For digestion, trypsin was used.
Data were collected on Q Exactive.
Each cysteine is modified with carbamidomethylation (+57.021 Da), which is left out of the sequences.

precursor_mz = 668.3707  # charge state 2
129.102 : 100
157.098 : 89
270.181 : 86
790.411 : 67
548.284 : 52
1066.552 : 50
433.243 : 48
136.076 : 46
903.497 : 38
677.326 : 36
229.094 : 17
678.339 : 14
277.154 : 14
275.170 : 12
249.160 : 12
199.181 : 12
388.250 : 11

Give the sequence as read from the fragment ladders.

For the precursor at m/z 668.3707 in charge state 2+, the neutral mass is 1334.727 Da.

With water plus a proton (19.018) as the starting point, the y ladder from the C-terminus reads:
y2 275.170: +256.152 = a gap that fits K + Q (order open)
y3 388.250: +113.080 = L/I
y4 548.284: +160.034 = C(+57.02)
y5 677.326: +129.042 = E
y6 790.411: +113.085 = L/I
y7 903.497: +113.086 = L/I
y8 1066.552: +163.055 = Y
Beyond the last y ion, up to the whole peptide (MH+): 269.18 = a gap that fits L/I + R (order open)

We read the b series from the N-terminus, starting from a proton (1.007):
b(n) 157.098: +156.091 = a gap that fits R, or G + V (order open)
b(n) 270.181: +113.083 = L/I
b(n) 433.243: +163.062 = Y

From these steps alone: {156.091}LYLLECL{256.152}. Read L as L or I.

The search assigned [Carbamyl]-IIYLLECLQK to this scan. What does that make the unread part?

156.091 = [Carbamyl]-I (calculated 156.090)
256.152 = QK (calculated 256.154)
Calculated mass 1334.727 Da; observed 1334.727 Da.

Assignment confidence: 90%
Peak assignments:
mz,ion
275.170,y2
388.250,y3
548.284,y4
677.326,y5
790.411,y6
903.497,y7
1066.552,y8
157.098,b1
270.181,b2
433.243,b3
129.102,a1
249.160,internal IY-CO
277.154,internal IY
136.076,imm Y